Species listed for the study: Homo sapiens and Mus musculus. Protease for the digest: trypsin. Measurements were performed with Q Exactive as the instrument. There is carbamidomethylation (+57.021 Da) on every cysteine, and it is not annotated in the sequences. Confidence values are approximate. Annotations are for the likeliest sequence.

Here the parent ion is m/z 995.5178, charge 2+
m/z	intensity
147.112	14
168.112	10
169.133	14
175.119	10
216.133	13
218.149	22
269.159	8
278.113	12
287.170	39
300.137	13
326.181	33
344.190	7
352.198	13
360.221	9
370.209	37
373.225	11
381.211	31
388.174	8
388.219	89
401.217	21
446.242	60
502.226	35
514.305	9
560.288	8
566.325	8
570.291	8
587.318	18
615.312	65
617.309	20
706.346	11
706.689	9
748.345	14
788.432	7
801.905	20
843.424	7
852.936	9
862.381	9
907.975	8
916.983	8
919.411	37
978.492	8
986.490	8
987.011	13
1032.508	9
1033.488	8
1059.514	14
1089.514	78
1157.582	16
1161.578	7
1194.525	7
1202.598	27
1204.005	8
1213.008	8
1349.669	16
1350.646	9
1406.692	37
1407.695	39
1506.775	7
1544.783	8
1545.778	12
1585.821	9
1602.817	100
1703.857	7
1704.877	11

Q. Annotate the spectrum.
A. y1 at 147.112; y2 at 218.149; y4 at 446.242; y5 at 560.288; y6 at 617.309; y7 at 748.345; y8 at 862.381; y9 at 919.411; y11 at 1089.514; y12 at 1202.598; y13 at 1349.669; y14 at 1406.692; y16 at 1602.817; y16++ at 801.905; y17 at 1703.857; b3 at 287.170; b4 at 388.219; b8 at 788.432; b16 at 1544.783; y17-H2O++ at 843.424; y18-NH3++ at 907.975; b3-H2O at 269.159; b4-H2O at 370.209; b6-H2O at 566.325; a4 at 360.221; prec-NH3++ at 987.011; SK internal at 216.133; PMA internal at 300.137; PVGF internal at 401.217; PVGFI internal at 514.305; y14 13C at 1407.695; b16 13C at 1545.778

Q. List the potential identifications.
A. ASKTPVGFIGLGNMGNPMAK [0.99]

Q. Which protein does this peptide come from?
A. 3-hydroxyisobutyrate dehydrogenase, mitochondrial (HIBADH, P31937, Homo sapiens), residues 37 to 56 (not unique: other genes encoding it, 1).

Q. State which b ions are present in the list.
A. b3, b4, b8 and b16.

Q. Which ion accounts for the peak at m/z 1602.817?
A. m/z 1602.817 is identified as y16, representing the last 16 residues (PVGFIGLGNMGNPMAK), charge 1+.